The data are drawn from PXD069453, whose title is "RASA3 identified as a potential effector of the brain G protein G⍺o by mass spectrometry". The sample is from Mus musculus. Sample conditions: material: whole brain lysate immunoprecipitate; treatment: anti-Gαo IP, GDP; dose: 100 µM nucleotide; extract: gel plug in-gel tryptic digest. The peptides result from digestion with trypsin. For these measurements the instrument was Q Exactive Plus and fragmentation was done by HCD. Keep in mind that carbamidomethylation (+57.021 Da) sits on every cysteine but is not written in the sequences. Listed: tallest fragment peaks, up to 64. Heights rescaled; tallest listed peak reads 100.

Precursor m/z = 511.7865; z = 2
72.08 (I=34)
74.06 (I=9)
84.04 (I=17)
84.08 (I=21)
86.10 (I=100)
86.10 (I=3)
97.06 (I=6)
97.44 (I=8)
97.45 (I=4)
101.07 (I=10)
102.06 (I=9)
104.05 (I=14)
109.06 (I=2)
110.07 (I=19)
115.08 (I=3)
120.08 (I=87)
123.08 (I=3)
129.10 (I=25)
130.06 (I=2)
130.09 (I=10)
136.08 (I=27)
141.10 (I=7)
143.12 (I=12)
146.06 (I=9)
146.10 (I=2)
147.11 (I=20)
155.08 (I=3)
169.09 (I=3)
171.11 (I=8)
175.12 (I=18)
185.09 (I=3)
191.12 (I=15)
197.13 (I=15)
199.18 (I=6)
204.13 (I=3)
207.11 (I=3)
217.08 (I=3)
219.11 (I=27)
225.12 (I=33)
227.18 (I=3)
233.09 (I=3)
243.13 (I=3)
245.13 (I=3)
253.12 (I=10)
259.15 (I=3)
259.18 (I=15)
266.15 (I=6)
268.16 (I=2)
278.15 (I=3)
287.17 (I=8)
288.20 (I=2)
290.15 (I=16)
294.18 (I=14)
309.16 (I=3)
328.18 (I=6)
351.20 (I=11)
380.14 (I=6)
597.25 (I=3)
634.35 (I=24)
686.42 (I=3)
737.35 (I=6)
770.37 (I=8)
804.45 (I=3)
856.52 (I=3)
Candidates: {"FAAVPSVFGK": "almost certain, 99%"}
PTMs: none | Precursor error: -1.2 ppm | Backbone bonds with an ion: 6 of 9 | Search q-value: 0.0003 | Taxon: Mus musculus | Precursor neutral mass: 1021.558 Da | Order taken from the database: F1-A2, P5-V7
What each peak is:
m/z 72.08: imm(V)
m/z 84.08: imm(K-NH3)
m/z 120.08: imm(F)
m/z 129.10: y1-H2O
m/z 130.09: y1-NH3
m/z 147.11: y1
m/z 191.12: a2
m/z 204.13: y2
m/z 219.11: b2
m/z 268.16: int. AVP
m/z 290.15: b3
m/z 351.20: y3
m/z 634.35: y6
m/z 804.45: y8